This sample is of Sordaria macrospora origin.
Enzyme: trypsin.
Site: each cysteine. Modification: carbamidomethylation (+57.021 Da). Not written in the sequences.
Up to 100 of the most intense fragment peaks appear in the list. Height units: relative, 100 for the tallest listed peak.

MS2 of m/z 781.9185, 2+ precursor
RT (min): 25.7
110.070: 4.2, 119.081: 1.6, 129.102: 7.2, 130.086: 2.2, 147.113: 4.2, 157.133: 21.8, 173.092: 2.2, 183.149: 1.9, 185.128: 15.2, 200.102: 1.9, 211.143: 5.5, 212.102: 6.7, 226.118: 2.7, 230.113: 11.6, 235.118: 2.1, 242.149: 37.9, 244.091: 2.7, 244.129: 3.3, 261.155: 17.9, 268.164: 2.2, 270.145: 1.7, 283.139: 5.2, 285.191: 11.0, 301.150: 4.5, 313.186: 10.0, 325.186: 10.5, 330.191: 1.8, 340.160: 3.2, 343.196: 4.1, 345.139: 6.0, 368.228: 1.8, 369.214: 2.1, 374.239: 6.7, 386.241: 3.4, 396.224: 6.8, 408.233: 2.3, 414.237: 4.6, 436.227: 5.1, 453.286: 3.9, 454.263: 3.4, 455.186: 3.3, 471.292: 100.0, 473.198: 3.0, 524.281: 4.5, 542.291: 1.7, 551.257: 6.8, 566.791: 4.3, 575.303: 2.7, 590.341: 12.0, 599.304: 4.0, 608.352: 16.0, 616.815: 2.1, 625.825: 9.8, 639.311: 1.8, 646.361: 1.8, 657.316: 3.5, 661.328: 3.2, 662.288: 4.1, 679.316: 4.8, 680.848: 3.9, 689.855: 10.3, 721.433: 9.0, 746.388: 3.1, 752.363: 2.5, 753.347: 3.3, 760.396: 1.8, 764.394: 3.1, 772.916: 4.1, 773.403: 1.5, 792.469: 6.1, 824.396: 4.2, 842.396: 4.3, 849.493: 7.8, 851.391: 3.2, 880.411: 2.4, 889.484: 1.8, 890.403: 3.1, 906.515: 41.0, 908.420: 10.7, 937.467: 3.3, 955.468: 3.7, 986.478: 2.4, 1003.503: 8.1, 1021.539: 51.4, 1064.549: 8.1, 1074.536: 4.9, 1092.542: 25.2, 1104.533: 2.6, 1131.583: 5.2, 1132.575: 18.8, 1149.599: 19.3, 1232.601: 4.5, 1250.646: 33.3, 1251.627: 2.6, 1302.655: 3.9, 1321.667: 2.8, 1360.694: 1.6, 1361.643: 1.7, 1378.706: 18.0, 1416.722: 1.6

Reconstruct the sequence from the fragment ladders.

Precursor record: m/z 781.9185 | charge 2+ | neutral mass 1561.822 Da.

y-ion ladder, read starting at the C-terminus, from H2O plus a proton (19.018):
y1 147.113: +128.095 = K
y2 261.155: +114.042 = N
y3 374.239: +113.084 = L/I
y4 471.292: +97.053 = P
y5 608.352: +137.060 = H
y6 721.433: +113.081 = L/I
y7 792.469: +71.036 = A
y8 849.493: +57.024 = G
y9 906.515: +57.022 = G
y10 1021.539: +115.024 = possibly D
y11 1149.599: +128.060 = Q
y12 1250.646: +101.047 = T
y? 1378.706: +128.060 = a gap that could be Q, or A + G
From the last y ion to the intact peptide (MH+): 184.12 = a gap that could be A + L/I

b-ion series, N-terminus onward, starting at 1.007 (a proton):
b2 185.128: +184.121 = a gap that could be A + L/I
b3 242.149: +57.021 = G
b4 313.186: +71.037 = A
b5 414.237: +101.051 = T
b6 542.291: +128.054 = Q
b7 657.316: +115.025 = possibly D
b? 842.396: +185.080 = a gap that could be A + N, or G + Q
b? 1092.542: +250.146 = a gap that could be H + L/I
b? 1416.722: +324.180 = a gap (residues unknown)
Gap from the last b ion to MH+ - H2O: 128.10 = K

Reading, N- to C-terminus: {184.121}GATQ{115.025}GGALHPLNK (unresolved stretches are given as masses). L = Leu or Ile.

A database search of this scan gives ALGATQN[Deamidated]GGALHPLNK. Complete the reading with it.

184.121 = AL (calculated 184.121)
115.025 = N[Deamidated] (calculated 115.027)
Whole peptide: calculated 1561.821 Da, measured 1561.822.

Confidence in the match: almost certain, 99%
Ion assignments: 110.070 imm. H, 129.102 y1-H2O, 130.086 y1-NH3, 147.113 y1, 157.133 a2, 173.092 AT internal, 183.149 PL-CO internal, 185.128 b2, 211.143 PL internal, 212.102 TQ-H2O internal, 230.113 TQ internal, 235.118 HP internal, 242.149 b3, 244.091 QN[Deamidated] internal, 244.129 y2-NH3, 261.155 y2, 283.139 ATQ-H2O internal, 285.191 a4, 301.150 ATQ internal, 313.186 b4, 325.186 PLN internal, 343.196 LGAT internal, 345.139 TQN[Deamidated] internal, 374.239 y3, 386.241 a5, 396.224 b5-H2O, 414.237 b5, 454.263 y4-NH3, 471.292 y4, 524.281 b6-H2O, 542.291 b6, 566.791 y11-NH3 2+, 575.303 y11 2+, 608.352 y5, 616.815 y12-H2O 2+, 625.825 y12 2+, 639.311 b7-H2O, 657.316 b7, 680.848 y14-H2O 2+, 689.855 y14 2+, 721.433 y6, 753.347 b9-H2O, 772.916 p-H2O 2+, 773.403 p-NH3 2+, 792.469 y7, 842.396 b10, 849.493 y8, 889.484 y9-NH3, 906.515 y9, 937.467 b11-H2O, 1021.539 y10, 1064.549 a12, 1074.536 b12-H2O, 1092.542 b12, 1132.575 y11-NH3, 1149.599 y11, 1250.646 y12, 1360.694 y14-H2O, 1378.706 y14, 1416.722 b15